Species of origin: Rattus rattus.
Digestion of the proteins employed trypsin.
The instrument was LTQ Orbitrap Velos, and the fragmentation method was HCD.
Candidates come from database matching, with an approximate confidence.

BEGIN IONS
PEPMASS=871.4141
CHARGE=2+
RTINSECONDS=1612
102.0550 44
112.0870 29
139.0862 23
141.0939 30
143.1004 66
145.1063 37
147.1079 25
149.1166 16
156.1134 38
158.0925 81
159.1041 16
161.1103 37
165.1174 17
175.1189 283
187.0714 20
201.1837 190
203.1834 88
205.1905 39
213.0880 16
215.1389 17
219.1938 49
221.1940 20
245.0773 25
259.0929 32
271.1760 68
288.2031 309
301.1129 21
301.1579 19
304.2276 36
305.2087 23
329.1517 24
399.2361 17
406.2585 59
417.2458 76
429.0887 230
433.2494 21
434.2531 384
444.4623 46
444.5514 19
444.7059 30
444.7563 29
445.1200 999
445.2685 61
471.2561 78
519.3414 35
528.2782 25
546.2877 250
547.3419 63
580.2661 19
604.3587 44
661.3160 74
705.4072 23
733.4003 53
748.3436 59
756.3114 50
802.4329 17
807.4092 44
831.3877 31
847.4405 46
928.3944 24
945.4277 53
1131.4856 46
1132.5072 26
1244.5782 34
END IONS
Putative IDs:
- (itraq8)-ELGENM(ox)SDEELR (very strong, 99%)
Mods: an iTRAQ 8-plex tag on the N-terminus and oxidation on M6 | Chemical formula: C63[13C]7H116N19[15N]O29S | Monoisotopic mass: 1740.8143 Da | Explained intensity: 49% | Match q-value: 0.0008 | Measured neutral mass: 1740.814 Da | Residues the ladder does not order: none
Peak assignments:
| m/z | ion |
|---|---|
| 175.1189 | y1 |
| 288.2031 | y2 |
| 417.2458 | y3 |
| 546.2877 | y4 |
| 661.3160 | y5 |
| 748.3436 | y6 |
| 434.2531 | b1 |
| 547.3419 | b2 |
| 604.3587 | b3 |
| 733.4003 | b4 |
| 847.4405 | b5 |
| 158.0925 | y1-NH3 |
| 271.1760 | y2-NH3 |
| 399.2361 | y3-H2O |
| 528.2782 | y4-H2O |
| 831.3877 | y7-CH4SO |
| 945.4277 | y8-CH4SO |
| 1131.4856 | y10-CH4SO |
| 1244.5782 | y11-CH4SO |
| 406.2585 | a1 |
| 519.3414 | a2 |
| 705.4072 | a4 |
| 187.0714 | GE internal |
| 245.0773 | DE internal |
| 259.0929 | EE internal |
| 301.1129 | GEN internal |
| 102.0550 | immonium E |
| 112.0870 | immonium R-NH3 |
| 305.2087 | cleaved tag |
| 1132.5072 | y10-CH4SO iso1 |